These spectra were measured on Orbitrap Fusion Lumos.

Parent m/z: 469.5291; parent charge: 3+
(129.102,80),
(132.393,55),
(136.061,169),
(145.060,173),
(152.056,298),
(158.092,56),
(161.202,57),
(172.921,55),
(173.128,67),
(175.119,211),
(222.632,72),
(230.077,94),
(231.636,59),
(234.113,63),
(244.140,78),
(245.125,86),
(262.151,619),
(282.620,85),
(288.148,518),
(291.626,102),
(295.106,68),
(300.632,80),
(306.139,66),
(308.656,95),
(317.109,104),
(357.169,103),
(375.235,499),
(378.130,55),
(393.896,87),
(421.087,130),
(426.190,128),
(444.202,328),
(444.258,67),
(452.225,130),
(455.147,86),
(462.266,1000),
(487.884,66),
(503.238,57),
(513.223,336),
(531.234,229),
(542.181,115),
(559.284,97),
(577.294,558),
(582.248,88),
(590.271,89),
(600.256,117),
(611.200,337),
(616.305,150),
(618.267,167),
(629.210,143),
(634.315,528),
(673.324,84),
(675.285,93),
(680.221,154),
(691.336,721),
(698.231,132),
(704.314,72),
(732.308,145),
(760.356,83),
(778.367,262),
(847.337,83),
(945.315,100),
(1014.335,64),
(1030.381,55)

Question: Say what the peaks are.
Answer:
145.060,int(SG)
158.092,y1-17
175.119,y1
222.632,y4-18^2
230.077,int(GGD)
231.636,y4^2
244.140,y2-18
245.125,y2-17
262.151,y2
288.148,b2
308.656,y6-18^2
317.109,int(SGGD)
357.169,b3-98
375.235,y3
378.130,b7-18^2
444.202,b4-98
444.258,y4-18
455.147,b3
462.266,y4
531.234,b5-98
542.181,b4
559.284,y5-18
577.294,y5
611.200,b5-18
616.305,y6-18
618.267,b6-98
629.210,b5
634.315,y6
673.324,y7-18
675.285,b7-98
691.336,y7
698.231,b6-18
732.308,b8-98
760.356,y8-18
778.367,y8
847.337,b9-98
945.315,b9
1014.335,b10-18

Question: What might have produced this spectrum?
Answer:
1. RMS(+79.97)SSSGGDSISR (95%)
2. RMSS(+79.97)SSGGDSISR (5%)

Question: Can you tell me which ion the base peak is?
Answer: m/z 462.266 is assigned as y4, that is, the last 4 residues (SISR), charge 1+.

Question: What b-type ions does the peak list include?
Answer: b2, b3, b4, b5 and b9.

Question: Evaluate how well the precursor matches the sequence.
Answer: From the calculated m/z, 469.5292, an error of -0.2 ppm follows.

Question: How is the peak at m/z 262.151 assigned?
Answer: The peak at m/z 262.151 comes from y2, that is, the last 2 residues (SR), charge 1+.